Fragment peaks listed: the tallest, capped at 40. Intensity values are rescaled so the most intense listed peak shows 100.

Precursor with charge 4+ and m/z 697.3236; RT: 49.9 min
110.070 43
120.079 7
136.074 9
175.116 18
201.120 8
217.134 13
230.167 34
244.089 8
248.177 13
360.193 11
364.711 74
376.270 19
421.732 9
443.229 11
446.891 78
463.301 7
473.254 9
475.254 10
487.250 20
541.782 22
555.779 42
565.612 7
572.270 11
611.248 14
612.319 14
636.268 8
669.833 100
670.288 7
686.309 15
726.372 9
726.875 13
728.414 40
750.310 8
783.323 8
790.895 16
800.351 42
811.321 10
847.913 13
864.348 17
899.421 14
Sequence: (+229.16)-NRIN(+0.98)NMHLDIENEVNNEM(+15.99)ANR (favoured); or (+229.16)-N(+0.98)RINNMHLDIENEVNNEM(+15.99)ANR (outside chance)
Same sequence; the site is what is uncertain.
Source protein: CYFIP-related Rac1 interactor A (Cyria, Q8BHZ0)
Residues: 165-185
Neutral mass: 2785.265 Da
Peak annotations (top candidate):
110.07  immonium H
175.12  y1
230.17  intact tag
244.09  int EN
360.19  y3
364.71  b4^2
421.73  b5^2
443.23  y4-CH4SO
446.89  b9^3
487.25  b6^2
555.78  b7^2
565.61  b12^3
572.27  y5-CH4SO
612.32  b8^2
636.27  y5
669.83  b9^2
686.31  y6-CH4SO
726.37  b10^2
726.88  b10^2+i
728.41  b4
750.31  y6
790.90  b11^2
800.35  y7-CH4SO
847.91  b12^2
864.35  y7
899.42  y8-CH4SO

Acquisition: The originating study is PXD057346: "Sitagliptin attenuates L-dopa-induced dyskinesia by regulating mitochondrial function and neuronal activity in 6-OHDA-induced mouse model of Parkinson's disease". The biological material was derived from Mus musculus. The digestion used trypsin. Tandem mass spectra were obtained on Orbitrap Exploris 240 by means of HCD fragmentation.